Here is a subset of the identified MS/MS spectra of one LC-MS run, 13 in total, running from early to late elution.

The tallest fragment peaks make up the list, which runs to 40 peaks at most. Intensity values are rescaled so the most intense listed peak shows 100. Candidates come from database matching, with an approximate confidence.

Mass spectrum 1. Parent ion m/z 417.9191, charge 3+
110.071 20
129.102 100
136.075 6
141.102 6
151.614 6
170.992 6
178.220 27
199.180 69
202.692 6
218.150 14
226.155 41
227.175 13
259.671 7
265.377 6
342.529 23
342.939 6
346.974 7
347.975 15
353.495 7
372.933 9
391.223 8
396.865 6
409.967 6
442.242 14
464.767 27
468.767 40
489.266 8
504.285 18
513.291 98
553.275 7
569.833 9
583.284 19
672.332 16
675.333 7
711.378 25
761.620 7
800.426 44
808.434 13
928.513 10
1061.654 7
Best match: LLPKKTESHKA (0.99)
Modifications: none
Elemental formula: C56H98N16O16
Monoisotopic mass: 1250.7347 Da
Mass error: +0.6 ppm
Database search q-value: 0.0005
Taxon: Homo sapiens
Peak assignments: y2 at 218.15, y4 at 442.24, y6 at 672.33, y7 at 800.43, y8 at 928.51, y8^2+ at 464.77, y9^2+ at 513.29, y9^3+ at 342.53, y10^2+ at 569.83, b2 at 227.18, y5-H2O at 553.28, y9-H2O^2+ at 504.29, a2 at 199.18, int. PK at 226.16, imm. H at 110.07

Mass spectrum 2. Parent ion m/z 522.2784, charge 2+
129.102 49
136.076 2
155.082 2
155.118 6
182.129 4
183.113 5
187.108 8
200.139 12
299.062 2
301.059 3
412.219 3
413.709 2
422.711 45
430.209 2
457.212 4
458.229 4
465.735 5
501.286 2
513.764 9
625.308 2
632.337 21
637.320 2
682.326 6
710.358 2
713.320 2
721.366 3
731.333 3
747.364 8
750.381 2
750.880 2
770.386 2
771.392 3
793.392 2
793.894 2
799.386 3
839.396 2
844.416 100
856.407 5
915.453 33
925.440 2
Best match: KAPDNRETL (0.99)
Modifications: none
Elemental formula: C43H74N14O16
Monoisotopic mass: 1042.5407 Da
Mass error: +1.5 ppm
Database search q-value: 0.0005
Taxon: Homo sapiens
Peak assignments: y5 at 632.34, y6 at 747.36, y7 at 844.42, y7^2+ at 422.71, y8 at 915.45, y8^2+ at 458.23, b2 at 200.14, b4 at 412.22, y7-H2O^2+ at 413.71, b2-H2O at 182.13, b2-NH3 at 183.11, b7-H2O at 793.39, p-NH3^2+ at 513.76, int. PDNRET at 713.32

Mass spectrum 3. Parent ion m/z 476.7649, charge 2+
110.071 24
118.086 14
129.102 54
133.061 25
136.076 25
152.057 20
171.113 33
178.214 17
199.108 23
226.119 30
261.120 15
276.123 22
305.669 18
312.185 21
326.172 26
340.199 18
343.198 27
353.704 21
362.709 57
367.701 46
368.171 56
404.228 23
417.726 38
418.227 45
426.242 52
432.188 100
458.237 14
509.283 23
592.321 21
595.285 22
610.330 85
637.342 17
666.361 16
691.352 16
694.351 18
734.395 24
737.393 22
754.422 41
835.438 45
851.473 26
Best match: TPARPSPQV (0.99)
Modifications: none
Elemental formula: C41H69N13O13
Monoisotopic mass: 951.5138 Da
Mass error: +1.5 ppm
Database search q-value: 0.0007
Taxon: Homo sapiens
Peak assignments: y1 at 118.09, y3 at 343.20, y7 at 754.42, y8 at 851.47, b2 at 199.11, b4 at 426.24, b6 at 610.33, b6^2+ at 305.67, b8 at 835.44, b8^2+ at 418.23, y3-NH3 at 326.17, y6-NH3 at 666.36, y7-NH3 at 737.39, y8-NH3^2+ at 417.73, b6-H2O at 592.32, a2 at 171.11, int. PQ at 226.12, int. PARPS at 509.28

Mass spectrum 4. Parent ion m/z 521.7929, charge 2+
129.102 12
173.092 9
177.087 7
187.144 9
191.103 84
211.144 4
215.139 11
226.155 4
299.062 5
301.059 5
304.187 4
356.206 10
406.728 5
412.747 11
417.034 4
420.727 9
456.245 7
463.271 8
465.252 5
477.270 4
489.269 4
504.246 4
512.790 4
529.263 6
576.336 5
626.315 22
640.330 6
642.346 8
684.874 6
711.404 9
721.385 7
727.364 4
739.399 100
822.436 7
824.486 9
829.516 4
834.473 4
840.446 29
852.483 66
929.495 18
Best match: IPKEDGVITA (0.99)
Modifications: none
Elemental formula: C46H79N11O16
Monoisotopic mass: 1041.5706 Da
Mass error: +0.6 ppm
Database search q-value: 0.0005
Taxon: Homo sapiens
Peak assignments: y2 at 191.10, y3 at 304.19, y9 at 929.50, y9^2+ at 465.25, b2 at 211.14, b6 at 640.33, b7 at 739.40, b8 at 852.48, b9^2+ at 477.27, y2-H2O at 173.09, y9-H2O^2+ at 456.25, b7-H2O at 721.39, b8-H2O at 834.47, a7 at 711.40, a8 at 824.49, p-H2O^2+ at 512.79, int. IT-CO at 187.14, int. IT at 215.14, int. PK at 226.16, int. PKEDGV at 626.32

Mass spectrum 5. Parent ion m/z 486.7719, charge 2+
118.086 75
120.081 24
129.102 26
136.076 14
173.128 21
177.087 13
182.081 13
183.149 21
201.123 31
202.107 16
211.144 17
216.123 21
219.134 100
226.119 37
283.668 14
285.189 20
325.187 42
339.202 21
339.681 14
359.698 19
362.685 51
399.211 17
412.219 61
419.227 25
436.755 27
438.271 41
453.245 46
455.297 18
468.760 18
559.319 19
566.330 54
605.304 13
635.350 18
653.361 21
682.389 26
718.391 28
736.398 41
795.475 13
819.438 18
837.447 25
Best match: LPQVQSTTV (0.95)
Modifications: none
Elemental formula: C42H73N11O15
Monoisotopic mass: 971.5288 Da
Mass error: +0.5 ppm
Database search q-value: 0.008
Taxon: Homo sapiens
Peak assignments: y1 at 118.09, y2 at 219.13, b2 at 211.14, b3 at 339.20, b4 at 438.27, b5 at 566.33, b6 at 653.36, y2-H2O at 201.12, b6-H2O at 635.35, b7-H2O at 736.40, b8-H2O at 837.45, a2 at 183.15, int. PQ at 226.12, int. PQV at 325.19, int. PQVQ at 453.25

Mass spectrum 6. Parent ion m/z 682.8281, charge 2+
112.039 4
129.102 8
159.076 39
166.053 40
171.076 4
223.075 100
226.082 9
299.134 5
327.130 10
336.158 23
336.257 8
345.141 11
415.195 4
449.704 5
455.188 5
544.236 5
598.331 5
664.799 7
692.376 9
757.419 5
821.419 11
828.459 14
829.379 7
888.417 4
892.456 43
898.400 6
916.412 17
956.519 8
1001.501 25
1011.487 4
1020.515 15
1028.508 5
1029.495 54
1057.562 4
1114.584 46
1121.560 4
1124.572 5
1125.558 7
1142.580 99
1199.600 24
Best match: (+42.01)-SNTQAERSIIGM(+15.99) (0.99)
Modifications: acetylation on the N-terminus and oxidation on M12
Elemental formula: C54H93N17O22S
Monoisotopic mass: 1363.6402 Da
Mass error: +1.1 ppm
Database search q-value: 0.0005
Peak assignments: y1 at 166.05, y2 at 223.08, y3 at 336.16, y6 at 692.38, y7 at 821.42, y8 at 892.46, y9 at 1020.52, y10 at 1121.56, b3 at 345.14, b5 at 544.24, b7 at 829.38, b7^2+ at 415.20, b8 at 916.41, b9 at 1029.50, b10 at 1142.58, b11 at 1199.60, y2-CH4SO at 159.08, y7-CH4SO at 757.42, y8-CH4SO at 828.46, y9-CH4SO at 956.52, y10-CH4SO at 1057.56, b2-H2O at 226.08, b3-H2O at 327.13, b4-H2O at 455.19, b8-H2O at 898.40, b8-H2O^2+ at 449.70, b9-H2O at 1011.49, b10-H2O at 1124.57, b10-NH3 at 1125.56, a8 at 888.42, a9 at 1001.50, a10 at 1114.58

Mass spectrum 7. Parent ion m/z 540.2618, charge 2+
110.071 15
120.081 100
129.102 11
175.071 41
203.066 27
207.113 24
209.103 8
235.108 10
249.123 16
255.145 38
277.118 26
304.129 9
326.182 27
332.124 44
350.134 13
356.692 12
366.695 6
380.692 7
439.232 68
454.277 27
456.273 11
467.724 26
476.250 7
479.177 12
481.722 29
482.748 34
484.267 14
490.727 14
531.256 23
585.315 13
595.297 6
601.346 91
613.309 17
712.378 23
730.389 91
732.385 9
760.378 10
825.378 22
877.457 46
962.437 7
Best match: DSFEFKAHV (0.99)
Modifications: none
Elemental formula: C50H70N12O15
Monoisotopic mass: 1078.5084 Da
Mass error: +0.6 ppm
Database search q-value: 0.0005
Taxon: Homo sapiens
Peak assignments: y2 at 255.15, y3 at 326.18, y4 at 454.28, y5 at 601.35, y6 at 730.39, y7 at 877.46, y7^2+ at 439.23, y8^2+ at 482.75, b2 at 203.07, b3 at 350.13, b4 at 479.18, b7 at 825.38, b8 at 962.44, b8^2+ at 481.72, y6-H2O at 712.38, y6-H2O^2+ at 356.69, b3-H2O at 332.12, a2 at 175.07, p-H2O^2+ at 531.26, int. SF-CO at 207.11, int. AH at 209.10, int. SF at 235.11, int. FE-CO at 249.12, int. FE at 277.12, int. EFKA at 476.25, int. FKAH at 484.27, imm. H at 110.07, imm. F at 120.08

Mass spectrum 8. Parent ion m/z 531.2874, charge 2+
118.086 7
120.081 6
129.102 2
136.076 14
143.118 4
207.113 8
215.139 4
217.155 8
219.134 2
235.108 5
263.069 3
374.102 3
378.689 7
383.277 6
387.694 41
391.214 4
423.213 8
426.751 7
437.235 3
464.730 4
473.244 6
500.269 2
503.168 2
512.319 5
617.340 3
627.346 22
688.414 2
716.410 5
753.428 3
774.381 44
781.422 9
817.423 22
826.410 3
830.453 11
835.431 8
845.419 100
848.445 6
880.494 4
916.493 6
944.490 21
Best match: RLLEDM(+15.99)AVV (0.99)
Modifications: oxidation on M6
Elemental formula: C45H80N12O15S
Monoisotopic mass: 1060.5587 Da
Mass error: +1.5 ppm
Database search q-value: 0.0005
Taxon: Homo sapiens
Peak assignments: y1 at 118.09, y2 at 217.16, b3 at 383.28, b4 at 512.32, b5 at 627.35, b6 at 774.38, b6^2+ at 387.69, b7 at 845.42, b7^2+ at 423.21, b8 at 944.49, b6-H2O^2+ at 378.69, b7-CH4SO at 781.42, b8-CH4SO at 880.49, a7 at 817.42, a8 at 916.49, int. DM(+15.99) at 263.07

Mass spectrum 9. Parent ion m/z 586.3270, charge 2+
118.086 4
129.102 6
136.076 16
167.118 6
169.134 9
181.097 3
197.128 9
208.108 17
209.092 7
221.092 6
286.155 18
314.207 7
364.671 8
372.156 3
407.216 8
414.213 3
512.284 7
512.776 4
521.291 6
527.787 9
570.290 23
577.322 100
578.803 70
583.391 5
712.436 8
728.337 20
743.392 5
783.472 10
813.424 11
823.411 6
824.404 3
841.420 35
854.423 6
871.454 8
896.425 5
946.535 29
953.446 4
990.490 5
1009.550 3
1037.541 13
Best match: QPYAERIPVV (0.99)
Modifications: none
Elemental formula: C54H86N14O15
Monoisotopic mass: 1170.6397 Da
Mass error: -0.2 ppm
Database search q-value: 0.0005
Taxon: Homo sapiens
Peak assignments: y1 at 118.09, y3 at 314.21, y5 at 583.39, y6 at 712.44, y7 at 783.47, y8 at 946.54, b9^2+ at 527.79, b2-H2O at 208.11, b2-NH3 at 209.09, b3-NH3 at 372.16, b6-NH3 at 728.34, b6-NH3^2+ at 364.67, b7-NH3 at 841.42, b9-NH3 at 1037.54, p-H2O^2+ at 577.32, int. PV-CO at 169.13, int. PV at 197.13, imm. Y at 136.08

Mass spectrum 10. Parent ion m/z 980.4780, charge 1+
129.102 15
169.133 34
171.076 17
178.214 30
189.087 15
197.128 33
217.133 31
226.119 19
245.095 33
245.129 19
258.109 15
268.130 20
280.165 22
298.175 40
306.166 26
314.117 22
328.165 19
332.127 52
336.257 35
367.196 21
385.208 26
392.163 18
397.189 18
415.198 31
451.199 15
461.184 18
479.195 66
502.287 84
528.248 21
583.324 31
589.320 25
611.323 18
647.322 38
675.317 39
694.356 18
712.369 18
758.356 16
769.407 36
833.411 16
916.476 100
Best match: FPM(+15.99)SPVTSV (0.99)
Modifications: oxidation on M3
Elemental formula: C44H69N9O14S
Monoisotopic mass: 979.4685 Da
Mass error: +2.3 ppm
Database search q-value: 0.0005
Taxon: Homo sapiens
Peak assignments: y3 at 306.17, y5 at 502.29, y6 at 589.32, y8 at 833.41, b2 at 245.13, b3 at 392.16, b4 at 479.20, b6 at 675.32, y8-CH4SO at 769.41, b3-CH4SO at 328.17, b4-CH4SO at 415.20, b4-H2O at 461.18, b6-CH4SO at 611.32, b7-CH4SO at 712.37, b7-H2O at 758.36, a2 at 217.13, a4 at 451.20, a6 at 647.32, p-CH4SO at 916.48, int. PVT-H2O at 280.17, int. PVT at 298.18, int. PM(+15.99)S-H2O at 314.12, int. PM(+15.99)S at 332.13, int. SPVT at 385.21, int. PM(+15.99)SPV at 528.25

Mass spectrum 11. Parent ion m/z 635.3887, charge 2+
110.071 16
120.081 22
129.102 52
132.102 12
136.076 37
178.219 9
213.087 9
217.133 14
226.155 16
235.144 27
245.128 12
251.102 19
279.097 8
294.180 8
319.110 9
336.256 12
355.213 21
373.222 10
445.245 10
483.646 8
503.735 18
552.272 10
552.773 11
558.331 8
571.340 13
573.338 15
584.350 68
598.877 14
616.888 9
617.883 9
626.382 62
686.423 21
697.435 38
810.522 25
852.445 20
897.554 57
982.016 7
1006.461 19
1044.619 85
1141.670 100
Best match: KPFSLLPLRQA (0.99)
Modifications: none
Elemental formula: C60H100N16O14
Monoisotopic mass: 1268.7605 Da
Mass error: +1.9 ppm
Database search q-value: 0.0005
Taxon: Homo sapiens
Peak assignments: y5 at 584.35, y6 at 697.44, y7 at 810.52, y8 at 897.55, y9 at 1044.62, y10 at 1141.67, y10^2+ at 571.34, b2 at 226.16, b3 at 373.22, b5 at 573.34, b6 at 686.42, b3-H2O at 355.21, p-H2O^2+ at 626.38, int. PF-CO at 217.13, int. PF at 245.13, int. PFSL at 445.25, int. PFSLL at 558.33, imm. F at 120.08

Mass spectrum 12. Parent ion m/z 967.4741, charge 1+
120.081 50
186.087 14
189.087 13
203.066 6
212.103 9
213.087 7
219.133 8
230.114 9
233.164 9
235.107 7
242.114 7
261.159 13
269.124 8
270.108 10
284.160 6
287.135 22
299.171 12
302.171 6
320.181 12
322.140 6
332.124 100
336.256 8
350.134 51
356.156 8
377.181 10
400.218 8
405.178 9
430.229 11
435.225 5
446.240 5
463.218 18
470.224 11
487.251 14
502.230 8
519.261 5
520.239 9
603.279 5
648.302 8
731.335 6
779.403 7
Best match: DSFLGQTSI (0.99)
Modifications: none
Elemental formula: C42H66N10O16
Monoisotopic mass: 966.4658 Da
Mass error: +1.0 ppm
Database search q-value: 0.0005
Taxon: Homo sapiens
Peak assignments: y2 at 219.13, y3 at 320.18, b2 at 203.07, b3 at 350.13, b4 at 463.22, b5 at 520.24, b6 at 648.30, y3-H2O at 302.17, y4-H2O at 430.23, y5-H2O at 487.25, b5-H2O at 502.23, b7-H2O at 731.34, a3 at 322.14, a4 at 435.23, int. GQT-H2O at 269.12, int. GQT at 287.14, int. LGQ at 299.17, int. LGQT at 400.22, int. FLGQ at 446.24, imm. F at 120.08

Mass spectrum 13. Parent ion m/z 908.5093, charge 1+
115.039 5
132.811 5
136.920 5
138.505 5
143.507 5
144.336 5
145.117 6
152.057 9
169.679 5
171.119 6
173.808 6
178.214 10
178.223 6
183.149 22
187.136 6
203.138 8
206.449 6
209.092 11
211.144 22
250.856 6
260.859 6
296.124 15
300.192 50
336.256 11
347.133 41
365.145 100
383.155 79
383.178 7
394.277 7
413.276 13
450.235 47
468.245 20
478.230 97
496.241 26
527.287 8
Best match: (-17.03)-QPSSLLPLA (0.99)
Modifications: cyclisation to pyroglutamate on the N-terminus
Elemental formula: C42H69N9O13
Monoisotopic mass: 907.5015 Da
Mass error: +0.6 ppm
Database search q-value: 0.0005
Taxon: Homo sapiens
Peak assignments: y2 at 203.14, y3 at 300.19, y4 at 413.28, b2 at 209.09, b3 at 296.12, b4 at 383.16, b5 at 496.24, b4-H2O at 365.15, b5-H2O at 478.23, a5 at 468.25, int. LP-CO at 183.15, int. LP at 211.14

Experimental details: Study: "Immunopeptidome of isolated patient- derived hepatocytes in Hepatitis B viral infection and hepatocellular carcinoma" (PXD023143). In terms of species, the sample is from Homo sapiens. Experimental condition: extract: HLA-I bound peptides (immunoprecipitation). Measurement was carried out with no protease digestion. Mass spectrometer: Orbitrap Fusion Lumos. Fragmentation method: HCD.